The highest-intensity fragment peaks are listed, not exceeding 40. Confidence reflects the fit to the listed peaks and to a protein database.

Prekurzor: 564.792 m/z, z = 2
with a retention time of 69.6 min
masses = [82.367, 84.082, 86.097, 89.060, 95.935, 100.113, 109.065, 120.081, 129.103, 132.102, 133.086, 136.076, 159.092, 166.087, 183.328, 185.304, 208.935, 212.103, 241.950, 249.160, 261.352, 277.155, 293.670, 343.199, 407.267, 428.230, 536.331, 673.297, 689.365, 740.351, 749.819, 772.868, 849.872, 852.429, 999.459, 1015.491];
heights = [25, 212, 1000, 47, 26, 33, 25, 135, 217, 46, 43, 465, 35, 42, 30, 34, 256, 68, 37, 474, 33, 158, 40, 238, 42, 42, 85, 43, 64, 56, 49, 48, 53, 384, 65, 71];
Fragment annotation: y1 +L at 132.102 | y3 +PN at 343.199 | y6 +KSM at 689.365 | y7 +Y at 852.429 | y8 +Y at 1015.491 | b2 +IY at 277.155 | a2 at 249.160 | internal-PN at 212.103 | imm(K-NH3) at 84.082 | imm(L/I) at 86.097 | imm(Y) at 136.076
Best match: IYYKSMPNL
How sure: near certain, 99%
Not ruled out: none found
Molecular formula: C53H81N11O14S
Share of listed intensity explained: 67%
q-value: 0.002
Neutral mass: 1127.569 Da
Residues whose order the peaks leave open: K4-M6, P7-N8

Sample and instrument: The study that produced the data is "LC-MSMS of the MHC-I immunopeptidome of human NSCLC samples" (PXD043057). Origin (species): Homo sapiens. The sample: material: lung tumor tissue; clinical group: non-small cell lung carcinoma; extract: MHC class I immunoprecipitation (W6/32), eluted peptides. The samples were not digested with a protease. The mass spectrometer was orbitrap.